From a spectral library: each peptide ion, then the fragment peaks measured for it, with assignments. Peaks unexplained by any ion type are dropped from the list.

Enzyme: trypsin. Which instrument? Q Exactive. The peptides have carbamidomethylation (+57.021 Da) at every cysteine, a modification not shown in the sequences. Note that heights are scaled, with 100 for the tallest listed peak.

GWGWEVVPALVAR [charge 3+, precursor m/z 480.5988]
mass=626.40, height=100 y6 / mass=169.10, height=35 PA internal / mass=175.12, height=30 y1
mass=529.34, height=29 y5 / mass=244.11, height=29 b2 / mass=282.18, height=29 PAL internal
mass=216.11, height=21 a2 / mass=141.10, height=18 PA-CO internal / mass=159.09, height=14 imm(W)
mass=458.31, height=13 y4 / mass=313.70, height=12 y6²⁺ / mass=373.15, height=12 GWE internal
mass=246.16, height=9 y2 / mass=345.22, height=7 y3 / mass=226.10, height=5 b2-H2O
Chance of being right: 0.99

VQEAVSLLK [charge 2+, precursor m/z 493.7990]
mass=759.46, height=100 y7 / mass=460.31, height=90 y4 / mass=147.11, height=81 y1
mass=228.13, height=75 b2 / mass=211.11, height=66 b2-NH3 / mass=260.20, height=65 y2
mass=869.51, height=61 y8-H2O / mass=129.10, height=60 y1-H2O / mass=630.42, height=53 y6
mass=870.49, height=45 y8-NH3 / mass=130.09, height=36 y1-NH3 / mass=201.09, height=33 EA internal
mass=201.12, height=32 SL internal / mass=559.38, height=29 y5 / mass=373.28, height=24 y3
mass=240.13, height=19 AVS-H2O internal / mass=300.15, height=19 EAV internal / mass=411.19, height=18 b4-NH3
mass=258.11, height=18 QE internal / mass=258.14, height=17 AVS internal / mass=173.13, height=16 SL-CO internal
mass=741.45, height=13 y7-H2O / mass=187.11, height=12 VS internal / mass=242.19, height=11 y2-H2O
Chance of being right: 0.99

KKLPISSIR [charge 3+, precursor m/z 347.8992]
mass=175.12, height=100 y1 / mass=129.10, height=44 b2²⁺ / mass=462.27, height=35 y4
mass=158.09, height=19 y1-NH3 / mass=375.24, height=8 y3 / mass=288.21, height=8 y2
Chance of being right: 0.99